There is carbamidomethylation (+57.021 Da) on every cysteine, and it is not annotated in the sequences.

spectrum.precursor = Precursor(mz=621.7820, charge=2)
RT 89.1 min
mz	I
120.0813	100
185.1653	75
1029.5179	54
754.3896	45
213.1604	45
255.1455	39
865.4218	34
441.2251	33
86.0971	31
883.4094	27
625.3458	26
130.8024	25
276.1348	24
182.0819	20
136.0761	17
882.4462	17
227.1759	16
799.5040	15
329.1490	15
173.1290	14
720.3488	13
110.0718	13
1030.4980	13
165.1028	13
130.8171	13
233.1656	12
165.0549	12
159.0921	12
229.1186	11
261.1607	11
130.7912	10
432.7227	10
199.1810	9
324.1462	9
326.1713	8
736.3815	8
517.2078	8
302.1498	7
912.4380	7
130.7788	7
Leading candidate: DPFYDRFPW
P(correct): 95%
Mods: none
Molecular formula: C62H75N13O15
Backbone bonds with an ion: 4 of 8
From protein: Kinesin-like protein KIF1A (KIF1A, Q12756)
Residues: 838-846
Residues whose order the peaks leave open: D1-P2, D5-F7, P8-W9
Peak labels: 120.0813 (imm. F), 883.4094 (y6), 136.0761 (imm. Y), 720.3488 (y5), 1030.4980 (y7), 159.0921 (imm. W), 302.1498 (y2)

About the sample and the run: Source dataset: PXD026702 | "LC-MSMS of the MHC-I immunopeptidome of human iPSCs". The sample is from Homo sapiens. Keep in mind that nobody digested this sample with a protease before measuring it. Source instrument: Q Exactive HF.